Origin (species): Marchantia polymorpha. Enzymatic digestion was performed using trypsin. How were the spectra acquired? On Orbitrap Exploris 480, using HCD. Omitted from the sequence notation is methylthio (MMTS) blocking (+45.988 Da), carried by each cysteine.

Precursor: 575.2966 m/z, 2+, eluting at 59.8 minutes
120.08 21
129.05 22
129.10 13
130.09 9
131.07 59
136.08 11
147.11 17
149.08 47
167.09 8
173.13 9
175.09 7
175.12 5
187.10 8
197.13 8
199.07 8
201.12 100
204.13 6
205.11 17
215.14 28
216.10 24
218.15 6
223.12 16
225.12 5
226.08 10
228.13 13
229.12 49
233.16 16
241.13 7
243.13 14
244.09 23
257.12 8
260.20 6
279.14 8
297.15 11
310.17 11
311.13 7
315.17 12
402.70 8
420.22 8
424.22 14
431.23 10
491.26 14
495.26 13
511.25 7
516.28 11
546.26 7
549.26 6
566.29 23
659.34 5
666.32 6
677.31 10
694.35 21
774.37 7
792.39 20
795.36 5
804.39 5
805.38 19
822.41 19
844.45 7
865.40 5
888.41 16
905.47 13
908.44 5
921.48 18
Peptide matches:
1. DIVQQAANYK (confidence 0.99)
Modifications: none | Elemental formula: C50H80N14O17 | Share of listed intensity explained: 37% | Bond coverage: 8 of 9 | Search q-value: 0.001 | Taxon: Marchantia polymorpha | Measured neutral mass: 1148.579 Da | Cleavage: one end was not made by the enzyme
Fragment ions: {"147.11": "y1 +K", "310.17": "y2 +Y", "424.22": "y3 +N", "495.26": "y4 +A", "566.29": "y5 +A", "694.35": "y6 +Q", "822.41": "y7 +Q", "921.48": "y8 +V", "229.12": "b2 +DI", "129.10": "y1-18", "130.09": "y1-17", "549.26": "y5-17", "805.38": "y7-17", "201.12": "a2", "257.12": "internal AAN", "136.08": "Y immonium"}